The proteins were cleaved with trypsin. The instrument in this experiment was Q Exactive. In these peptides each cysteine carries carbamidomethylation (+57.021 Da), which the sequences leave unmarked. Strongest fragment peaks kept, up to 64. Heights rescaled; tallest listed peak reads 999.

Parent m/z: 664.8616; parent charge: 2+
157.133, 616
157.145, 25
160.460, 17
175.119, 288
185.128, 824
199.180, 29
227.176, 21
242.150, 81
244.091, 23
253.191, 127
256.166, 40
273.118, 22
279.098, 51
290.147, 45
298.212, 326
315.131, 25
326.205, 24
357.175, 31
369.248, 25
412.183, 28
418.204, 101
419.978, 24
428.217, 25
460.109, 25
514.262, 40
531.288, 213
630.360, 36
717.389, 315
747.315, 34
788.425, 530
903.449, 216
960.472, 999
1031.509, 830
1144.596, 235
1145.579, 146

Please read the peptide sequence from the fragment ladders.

Precursor at m/z 664.8616 and 2+, hence neutral mass 1327.709 Da.

y series from the C-terminal end, starting value H2O + H+ (19.018):
y1 175.119: +156.101 = R
y2 290.147: +115.028 = D
y3 418.204: +128.057 = Q
y4 531.288: +113.084 = L/I
y5 630.360: +99.072 = V
y6 717.389: +87.029 = S
y7 788.425: +71.036 = A
y8 903.449: +115.024 = D
y9 960.472: +57.023 = G
y10 1031.509: +71.037 = A
y11 1144.596: +113.087 = L/I
Spacing between the final y ion and MH+: 184.12 = possibly A + L/I (order not shown)

The b-ion series, read from the N-terminus, with a start of 1.007 (one proton):
b2 185.128: +184.121 = possibly A + L/I (order not shown)
b3 298.212: +113.084 = L/I
b4 369.248: +71.036 = A

What the steps support is <gap 184.121>LAGDASVLQDR; they leave the rest open. Any L could be I.

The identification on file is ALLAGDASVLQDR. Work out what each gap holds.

The gap of 184.121 is AL, calculated 184.121.
The whole peptide comes to 1327.710 Da, against 1327.709 measured.

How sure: 0.99
Peaks accounted for:
a2	157.133
y1	175.119
b2	185.128
int. LL-CO	199.180
int. LL	227.176
int. LQ	242.150
int. QD	244.091
y2-NH3	273.118
y2	290.147
b3	298.212
int. AGDA	315.131
int. LQD	357.175
b4	369.248
y3	418.204
y4-NH3	514.262
y4	531.288
y5	630.360
y6	717.389
y7	788.425
y8	903.449
y9	960.472
y10	1031.509
y11	1144.596